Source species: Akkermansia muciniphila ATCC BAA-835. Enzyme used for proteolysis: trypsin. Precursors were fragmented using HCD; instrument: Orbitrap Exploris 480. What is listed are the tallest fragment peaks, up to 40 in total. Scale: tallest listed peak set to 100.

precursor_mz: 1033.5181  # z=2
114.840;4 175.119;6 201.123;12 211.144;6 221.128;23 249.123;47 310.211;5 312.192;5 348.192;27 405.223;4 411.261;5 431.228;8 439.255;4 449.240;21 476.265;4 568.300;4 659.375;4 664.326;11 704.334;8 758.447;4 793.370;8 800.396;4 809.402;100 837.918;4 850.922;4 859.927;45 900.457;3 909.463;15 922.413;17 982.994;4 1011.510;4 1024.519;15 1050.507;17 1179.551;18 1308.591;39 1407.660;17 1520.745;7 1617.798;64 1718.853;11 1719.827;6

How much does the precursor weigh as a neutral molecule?
2065.022 Da, found by subtracting 1.00728 from the m/z and multiplying the difference by 2.

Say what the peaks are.
175.119: y1
476.265: y4
664.326: y6
793.370: y7
922.413: y8
1050.507: y9
1179.551: y10
1308.591: y11
1407.660: y12
704.334: y12 2+
1520.745: y13
1617.798: y14
809.402: y14 2+
1718.853: y15
859.927: y15 2+
909.463: y16 2+
982.994: y17 2+
249.123: b2
348.192: b3
449.240: b4
659.375: b6
758.447: b7
800.396: y14-H2O 2+
850.922: y15-H2O 2+
900.457: y16-H2O 2+
431.228: b4-H2O
221.128: a2
1024.519: prec-H2O 2+
201.123: internal-VT
211.144: internal-PL
310.211: internal-PLV
312.192: internal-TPL
411.261: internal-VTPL
439.255: internal-PLVE
568.300: internal-PLVEE

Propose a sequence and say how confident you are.
TFVTPLVEEKEEGMAMVR (confidence 99%)

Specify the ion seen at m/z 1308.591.
m/z 1308.591 corresponds to y11, i.e. the last 11 residues (EEKEEGMAMVR), charge 1+.